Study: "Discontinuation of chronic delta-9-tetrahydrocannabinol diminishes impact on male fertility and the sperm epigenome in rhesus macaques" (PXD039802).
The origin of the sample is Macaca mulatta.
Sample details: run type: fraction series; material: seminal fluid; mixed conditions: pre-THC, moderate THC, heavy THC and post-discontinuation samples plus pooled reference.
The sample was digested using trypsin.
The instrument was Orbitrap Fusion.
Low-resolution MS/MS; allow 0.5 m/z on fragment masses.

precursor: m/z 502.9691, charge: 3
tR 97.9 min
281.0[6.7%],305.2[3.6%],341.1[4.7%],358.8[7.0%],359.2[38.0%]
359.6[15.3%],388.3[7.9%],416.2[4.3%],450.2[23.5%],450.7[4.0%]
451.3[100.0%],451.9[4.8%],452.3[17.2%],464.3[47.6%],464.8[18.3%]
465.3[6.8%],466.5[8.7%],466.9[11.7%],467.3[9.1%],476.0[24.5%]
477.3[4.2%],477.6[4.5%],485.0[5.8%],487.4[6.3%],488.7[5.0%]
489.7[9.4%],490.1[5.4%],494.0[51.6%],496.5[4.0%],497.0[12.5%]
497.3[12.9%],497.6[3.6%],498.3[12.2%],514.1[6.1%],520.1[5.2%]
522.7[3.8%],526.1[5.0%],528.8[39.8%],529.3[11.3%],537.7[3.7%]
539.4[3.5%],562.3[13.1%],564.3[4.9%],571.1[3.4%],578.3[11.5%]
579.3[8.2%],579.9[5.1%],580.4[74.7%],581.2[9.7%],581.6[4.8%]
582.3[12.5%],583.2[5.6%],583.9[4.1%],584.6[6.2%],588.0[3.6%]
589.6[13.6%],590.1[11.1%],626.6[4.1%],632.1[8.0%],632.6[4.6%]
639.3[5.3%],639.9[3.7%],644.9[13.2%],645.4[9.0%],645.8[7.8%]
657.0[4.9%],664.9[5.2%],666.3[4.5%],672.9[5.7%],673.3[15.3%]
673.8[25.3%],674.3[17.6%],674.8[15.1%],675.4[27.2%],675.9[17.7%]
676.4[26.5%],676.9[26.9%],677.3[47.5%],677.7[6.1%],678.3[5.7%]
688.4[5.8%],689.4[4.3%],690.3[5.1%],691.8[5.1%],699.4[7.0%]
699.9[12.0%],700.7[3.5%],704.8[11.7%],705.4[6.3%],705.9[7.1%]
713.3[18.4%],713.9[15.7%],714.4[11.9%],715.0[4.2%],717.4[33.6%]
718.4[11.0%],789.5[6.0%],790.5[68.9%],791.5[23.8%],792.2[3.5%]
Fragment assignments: 451.3: y1 | 580.4: y2 | 717.4: y3 | 359.2: y3++ | 578.3: b2 | 677.3: b3 | 790.5: b4 | 464.3: b5++ | 528.8: b6++ | 562.3: y2-H2O | 497.0: precursor-H2O+++ | 581.2: y2 M+1 | 718.4: y3 M+1 | 791.5: b4 M+1
Possible peptides:
1. [TMTpro]-LC[Carbamidomethyl]VLHEK[TMTpro] [70%]